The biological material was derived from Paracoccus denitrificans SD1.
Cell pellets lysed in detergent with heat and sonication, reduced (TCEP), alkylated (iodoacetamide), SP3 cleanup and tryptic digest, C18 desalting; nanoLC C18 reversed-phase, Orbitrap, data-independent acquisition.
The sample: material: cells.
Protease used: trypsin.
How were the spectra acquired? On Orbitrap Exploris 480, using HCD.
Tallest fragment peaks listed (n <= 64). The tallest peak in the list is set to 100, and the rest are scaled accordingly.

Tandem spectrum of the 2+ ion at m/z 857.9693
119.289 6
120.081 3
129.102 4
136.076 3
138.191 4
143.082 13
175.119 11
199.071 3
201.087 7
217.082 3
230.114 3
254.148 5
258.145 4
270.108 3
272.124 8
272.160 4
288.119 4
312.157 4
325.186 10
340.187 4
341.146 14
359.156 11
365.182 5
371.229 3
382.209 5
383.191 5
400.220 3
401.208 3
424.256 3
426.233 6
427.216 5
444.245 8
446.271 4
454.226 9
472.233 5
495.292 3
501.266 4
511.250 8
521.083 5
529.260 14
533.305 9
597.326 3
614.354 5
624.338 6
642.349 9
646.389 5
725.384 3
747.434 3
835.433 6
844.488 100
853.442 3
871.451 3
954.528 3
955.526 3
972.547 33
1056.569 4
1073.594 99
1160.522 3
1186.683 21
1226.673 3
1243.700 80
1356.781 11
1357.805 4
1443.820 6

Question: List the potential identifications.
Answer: AAESLGITQPTLSSAIR
Probability correct: 99%

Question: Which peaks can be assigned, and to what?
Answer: 175.12 y1 +R; 446.27 y4 +SAI; 533.31 y5 +S; 646.39 y6 +L; 747.43 y7 +T; 844.49 y8 +P; 972.55 y9 +Q; 1073.59 y10 +T; 1186.68 y11 +I; 1243.70 y12 +G; 1356.78 y13 +L; 1443.82 y14 +S; 143.08 b2 +AA; 272.12 b3 +E; 359.16 b4 +S; 529.26 b6 +LG; 642.35 b7 +I; 871.45 b9 +TQ; 954.53 y9-H2O; 955.53 y9-NH3; 1056.57 y10-NH3; 1226.67 y12-NH3; 341.15 b4-H2O; 454.23 b5-H2O; 511.25 b6-H2O; 624.34 b7-H2O; 725.38 b8-H2O; 853.44 b9-H2O; 501.27 a6; 614.35 a7; 199.07 internal-ES-H2O; 201.09 internal-AE; 217.08 internal-ES; 230.11 internal-TQ; 254.15 internal-GIT-H2O; 258.15 internal-SLG; 270.11 internal-AES-H2O; 272.16 internal-GIT; 288.12 internal-AES; 371.23 internal-SLGI; 400.22 internal-GITQ

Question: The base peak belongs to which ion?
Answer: The peak at m/z 844.488 belongs to y8, i.e. the last 8 residues (PTLSSAIR), charge 1+.

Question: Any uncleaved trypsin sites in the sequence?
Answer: No missed cleavages.